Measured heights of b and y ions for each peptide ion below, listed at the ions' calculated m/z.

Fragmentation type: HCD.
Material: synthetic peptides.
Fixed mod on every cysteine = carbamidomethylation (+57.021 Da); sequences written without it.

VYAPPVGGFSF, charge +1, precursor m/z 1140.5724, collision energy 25
m/z 807.4036 (I=100) [y8]
m/z 878.4407 (I=14) [y9]
m/z 888.4614 (I=7) [b9]
m/z 627.3501 (I=5) [b6]
m/z 684.3715 (I=5) [b7]
m/z 710.3508 (I=4) [y7]
m/z 741.3930 (I=3) [b8]
m/z 975.4935 (I=3) [b10]

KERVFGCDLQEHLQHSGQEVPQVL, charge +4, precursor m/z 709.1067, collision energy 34
m/z 760.3589 (I=100) [b19 3+]
m/z 717.3447 (I=44) [b18 3+]
m/z 793.3817 (I=34) [b20 3+]
m/z 132.1019 (I=24) [y1]
m/z 231.1703 (I=20) [y2]
m/z 1140.0348 (I=15) [b19 2+]
m/z 870.9279 (I=11) [b14 2+]
m/z 456.2816 (I=10) [y4]
m/z 750.3566 (I=10) [b12 2+]
m/z 939.4574 (I=10) [b15 2+]
m/z 617.3058 (I=9) [b10 2+]
m/z 992.4619 (I=9) [b8]
m/z 1011.4841 (I=9) [b17 2+]
m/z 1075.5134 (I=9) [b18 2+]
m/z 1189.5690 (I=9) [b20 2+]
m/z 674.6585 (I=7) [b17 3+]
m/z 806.8987 (I=7) [b13 2+]
m/z 807.3936 (I=7) [y21 3+]
m/z 553.2766 (I=6) [b9 2+]
m/z 496.7346 (I=5) [b8 2+]
m/z 538.2682 (I=5) [b13 3+]
m/z 655.6514 (I=5) [b16 3+]
m/z 681.8271 (I=5) [b11 2+]
m/z 626.6407 (I=4) [b15 3+]
m/z 982.9734 (I=4) [b16 2+]
m/z 258.1448 (I=1) [b2]

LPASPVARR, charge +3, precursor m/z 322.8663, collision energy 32
m/z 378.7274 (I=100) [y7 2+]
m/z 299.6928 (I=66) [y5 2+]
m/z 343.2088 (I=65) [y6 2+]
m/z 175.1190 (I=49) [y1]
m/z 427.2538 (I=36) [y8 2+]
m/z 598.3784 (I=21) [y5]
m/z 685.4104 (I=9) [y6]
m/z 402.2572 (I=8) [y3]
m/z 501.3256 (I=8) [y4]
m/z 756.4475 (I=7) [y7]
m/z 331.2201 (I=2) [y2]
m/z 211.1441 (I=1) [b2]
m/z 251.1664 (I=1) [y4 2+]

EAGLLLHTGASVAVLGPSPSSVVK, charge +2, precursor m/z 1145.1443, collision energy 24
m/z 857.4727 (I=100) [y9]
m/z 1432.8158 (I=68) [b15]
m/z 970.5568 (I=58) [y10]
m/z 734.4196 (I=53) [b7]
m/z 846.9676 (I=47) [y18 2+]
m/z 1319.7318 (I=47) [b14]
m/z 1454.8213 (I=47) [y16]
m/z 835.4672 (I=42) [b8]
m/z 1555.8690 (I=42) [y17]
m/z 1692.9279 (I=42) [y18]
m/z 903.5096 (I=37) [y19 2+]
m/z 1140.6624 (I=37) [y12]
m/z 800.4512 (I=32) [y8]
m/z 616.3665 (I=26) [y6]
m/z 963.5258 (I=26) [b10]
m/z 1069.6252 (I=26) [y11]
m/z 1149.6262 (I=26) [b12]
m/z 1326.7627 (I=26) [y14]
m/z 484.2766 (I=21) [b5]
m/z 960.0516 (I=21) [y20 2+]
m/z 1220.6633 (I=21) [b13]
m/z 1489.8373 (I=21) [b16]
m/z 597.3607 (I=16) [b6]
m/z 1045.1044 (I=16) [y22 2+]
m/z 1072.0916 (I=16) [b23 2+]
m/z 1397.7998 (I=16) [y15]
m/z 1673.9221 (I=16) [b18]
m/z 246.1812 (I=11) [y2]
m/z 371.1925 (I=11) [b4]
m/z 1022.5573 (I=11) [b22 2+]
m/z 1050.5579 (I=11) [b11]
m/z 1080.6229 (I=11) [y23 2+]
m/z 1239.7307 (I=11) [y13]
m/z 1806.0120 (I=11) [y19]
m/z 432.2816 (I=5) [y4]
m/z 892.4887 (I=5) [b9]

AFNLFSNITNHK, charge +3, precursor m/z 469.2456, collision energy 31
m/z 813.4213 (I=100) [y7]
m/z 960.4897 (I=79) [y8]
m/z 499.2623 (I=62) [y4]
m/z 219.1128 (I=41) [b2]
m/z 726.3893 (I=31) [y6]
m/z 480.7485 (I=29) [y8 2+]
m/z 284.1717 (I=25) [y2]
m/z 612.3464 (I=24) [y5]
m/z 398.2146 (I=23) [y3]
m/z 333.1557 (I=20) [b3]
m/z 407.2143 (I=17) [y7 2+]
m/z 594.3120 (I=14) [y10 2+]
m/z 537.2905 (I=11) [y9 2+]
m/z 147.1128 (I=8) [y1]
m/z 446.2398 (I=6) [b4]
m/z 363.6983 (I=5) [y6 2+]
m/z 667.8462 (I=4) [y11 2+]
m/z 1073.5739 (I=4) [y9]
m/z 250.1348 (I=3) [y4 2+]
m/z 306.6768 (I=2) [y5 2+]
m/z 680.3402 (I=2) [b6]

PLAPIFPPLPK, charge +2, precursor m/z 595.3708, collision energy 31
m/z 908.5604 (I=100) [y8]
m/z 211.1441 (I=74) [b2]
m/z 282.1812 (I=58) [b3]
m/z 551.3552 (I=55) [y5]
m/z 979.5975 (I=44) [y9]
m/z 454.7838 (I=29) [y8 2+]
m/z 698.4236 (I=27) [y6]
m/z 244.1656 (I=19) [y2]
m/z 490.3024 (I=12) [y9 2+]
m/z 811.5076 (I=10) [y7]
m/z 1092.6815 (I=10) [y10]
m/z 639.3865 (I=8) [b6]
m/z 736.4392 (I=6) [b7]
m/z 147.1128 (I=5) [y1]
m/z 946.5760 (I=5) [b9]
m/z 379.2340 (I=2) [b4]
m/z 492.3181 (I=2) [b5]

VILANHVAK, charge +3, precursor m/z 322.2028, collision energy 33
m/z 639.3573 (I=100) [y6]
m/z 147.1128 (I=81) [y1]
m/z 454.2773 (I=44) [y4]
m/z 568.3202 (I=40) [y5]
m/z 317.2183 (I=39) [y3]
m/z 218.1499 (I=37) [y2]
m/z 752.4413 (I=24) [y7]
m/z 320.1823 (I=22) [y6 2+]
m/z 213.1598 (I=20) [b2]
m/z 376.7243 (I=9) [y7 2+]
m/z 284.6637 (I=8) [y5 2+]
m/z 227.6423 (I=7) [y4 2+]

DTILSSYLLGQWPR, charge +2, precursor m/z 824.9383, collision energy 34
m/z 643.3311 (I=100) [y5]
m/z 272.1717 (I=71) [y2]
m/z 756.4152 (I=60) [y6]
m/z 217.0819 (I=57) [b2]
m/z 330.1660 (I=57) [b3]
m/z 458.2510 (I=33) [y3]
m/z 175.1190 (I=25) [y1]
m/z 443.2500 (I=17) [b4]
m/z 586.3096 (I=13) [y4]
m/z 530.2820 (I=5) [b5]
m/z 780.3774 (I=2) [b7]

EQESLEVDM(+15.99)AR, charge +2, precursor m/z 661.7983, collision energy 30
m/z 736.3294 (I=100) [y6]
m/z 607.2868 (I=66) [y5]
m/z 936.4455 (I=50) [y8]
m/z 1065.4882 (I=45) [y9]
m/z 508.2184 (I=44) [y4]
m/z 849.4135 (I=37) [y7]
m/z 258.1085 (I=30) [b2]
m/z 175.1190 (I=22) [y1]
m/z 393.1915 (I=14) [y3]
m/z 246.1561 (I=7) [y2]
m/z 387.1510 (I=7) [b3]
m/z 425.2104 (I=3) [y7 2+]
m/z 474.1831 (I=2) [b4]
m/z 587.2672 (I=2) [b5]

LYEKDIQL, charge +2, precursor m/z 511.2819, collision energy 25
m/z 745.4091 (I=100) [y6]
m/z 277.1547 (I=48) [b2]
m/z 890.4618 (I=45) [b7]
m/z 908.4724 (I=41) [y7]
m/z 762.4033 (I=35) [b6]
m/z 132.1019 (I=33) [y1]
m/z 445.7346 (I=32) [b7 2+]
m/z 649.3192 (I=15) [b5]
m/z 616.3665 (I=12) [y5]
m/z 260.1605 (I=9) [y2]
m/z 406.1973 (I=6) [b3]
m/z 381.7053 (I=3) [b6 2+]
m/z 454.7398 (I=3) [y7 2+]
m/z 488.2715 (I=2) [y4]
m/z 534.2922 (I=2) [b4]

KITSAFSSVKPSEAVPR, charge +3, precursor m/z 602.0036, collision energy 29
m/z 755.4046 (I=100) [y7]
m/z 781.9123 (I=100) [y15 2+]
m/z 378.2060 (I=35) [y7 2+]
m/z 838.4543 (I=35) [y16 2+]
m/z 731.3884 (I=19) [y14 2+]
m/z 921.5040 (I=17) [b9]
m/z 442.2534 (I=15) [y8 2+]
m/z 652.3539 (I=13) [y12 2+]
m/z 658.3519 (I=13) [y6]
m/z 883.4996 (I=13) [y8]
m/z 687.8724 (I=11) [y13 2+]
m/z 242.1863 (I=9) [b2]
m/z 272.1717 (I=9) [y2]
m/z 175.1190 (I=7) [y1]
m/z 571.3198 (I=7) [y5]
m/z 578.8196 (I=7) [y11 2+]
m/z 822.4356 (I=7) [b8]
m/z 501.3031 (I=4) [b5]
m/z 648.3715 (I=4) [b6]
m/z 1049.5990 (I=4) [b10]
m/z 1069.6000 (I=4) [y10]
m/z 1156.6321 (I=4) [y11]
m/z 343.2340 (I=2) [b3]
m/z 371.2401 (I=2) [y3]
m/z 573.8295 (I=2) [b11 2+]
m/z 717.3854 (I=2) [b14 2+]
m/z 735.4036 (I=2) [b7]
m/z 982.5680 (I=2) [y9]

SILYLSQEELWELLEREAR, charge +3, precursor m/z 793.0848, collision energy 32
m/z 894.4498 (I=100) [y14 2+]
m/z 1032.5234 (I=85) [y16 2+]
m/z 950.9918 (I=83) [y15 2+]
m/z 1089.0656 (I=54) [y17 2+]
m/z 201.1234 (I=36) [b2]
m/z 314.2074 (I=23) [b3]
m/z 786.9045 (I=14) [y12 2+]
m/z 850.9338 (I=14) [y13 2+]
m/z 175.1190 (I=11) [y1]
m/z 722.3832 (I=10) [y11 2+]
m/z 246.1561 (I=9) [y2]
m/z 657.8619 (I=8) [y10 2+]
m/z 531.2997 (I=5) [y4]
m/z 477.2708 (I=4) [b4]
m/z 601.3198 (I=3) [y9 2+]
m/z 1015.5531 (I=3) [y8]
m/z 375.1987 (I=2) [y3]
m/z 443.7589 (I=2) [y7 2+]
m/z 660.3423 (I=2) [y5]
m/z 1201.6324 (I=1) [y9]
m/z 1314.7164 (I=1) [y10]

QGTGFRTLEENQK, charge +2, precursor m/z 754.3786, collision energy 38
m/z 147.1128 (I=100) [y1]
m/z 1119.5430 (I=81) [b10]
m/z 990.5003 (I=77) [b9]
m/z 1233.5858 (I=73) [b11]
m/z 275.1714 (I=40) [y2]
m/z 389.2143 (I=33) [y3]
m/z 647.3260 (I=31) [b6]
m/z 186.0873 (I=27) [b2]
m/z 690.3493 (I=23) [y12 2+]
m/z 748.3737 (I=23) [b7]
m/z 1361.6444 (I=23) [b12]
m/z 1379.6914 (I=23) [y12]
m/z 861.4312 (I=21) [y7]
m/z 518.2569 (I=17) [y4]
m/z 617.2966 (I=12) [b11 2+]
m/z 1221.6222 (I=10) [y10]